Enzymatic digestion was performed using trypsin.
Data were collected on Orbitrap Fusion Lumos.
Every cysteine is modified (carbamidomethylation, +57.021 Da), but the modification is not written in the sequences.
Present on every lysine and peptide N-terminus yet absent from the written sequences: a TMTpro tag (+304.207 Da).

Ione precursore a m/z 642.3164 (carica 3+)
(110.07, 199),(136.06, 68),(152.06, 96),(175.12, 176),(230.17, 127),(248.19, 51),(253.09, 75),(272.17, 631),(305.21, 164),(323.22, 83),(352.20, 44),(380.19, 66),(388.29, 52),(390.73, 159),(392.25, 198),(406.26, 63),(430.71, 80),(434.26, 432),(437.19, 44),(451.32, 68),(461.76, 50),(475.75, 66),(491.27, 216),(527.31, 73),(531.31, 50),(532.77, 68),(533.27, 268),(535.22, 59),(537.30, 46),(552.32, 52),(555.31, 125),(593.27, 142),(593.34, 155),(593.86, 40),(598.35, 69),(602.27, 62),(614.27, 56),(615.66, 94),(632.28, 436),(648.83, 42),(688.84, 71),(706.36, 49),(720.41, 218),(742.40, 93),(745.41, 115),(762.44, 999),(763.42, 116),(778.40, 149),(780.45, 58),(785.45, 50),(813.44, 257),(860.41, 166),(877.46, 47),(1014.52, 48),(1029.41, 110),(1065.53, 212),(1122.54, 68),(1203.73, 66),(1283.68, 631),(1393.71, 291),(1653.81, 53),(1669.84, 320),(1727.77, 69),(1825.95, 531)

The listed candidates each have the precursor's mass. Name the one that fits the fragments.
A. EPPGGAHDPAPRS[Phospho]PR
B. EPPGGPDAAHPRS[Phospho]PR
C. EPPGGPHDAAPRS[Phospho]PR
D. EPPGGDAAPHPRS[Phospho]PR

EPPGGAHDPAPRS[Phospho]PR (A). b and y ions matched to peaks: 11 for A, 5 for B, 5 for C and 5 for D.

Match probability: 99%
Fragment ions: 110.07 imm. H, 175.12 y1, 253.09 internal HD, 272.17 y2, 305.21 cleaved tag, 380.19 internal PPGGA, 406.26 a1, 430.71 y7²⁺, 434.26 b1, 475.75 b7²⁺, 531.31 b2, 533.27 b8²⁺, 535.22 internal PGGAHD, 648.83 y13-H3PO4²⁺, 742.40 b5, 762.44 y7-H3PO4, 778.40 b13-H3PO4²⁺, 785.45 a6, 813.44 b6, 860.41 y7, 877.46 y8-H3PO4, 1014.52 y9-H3PO4, 1065.53 b8, 1393.71 y14-H3PO4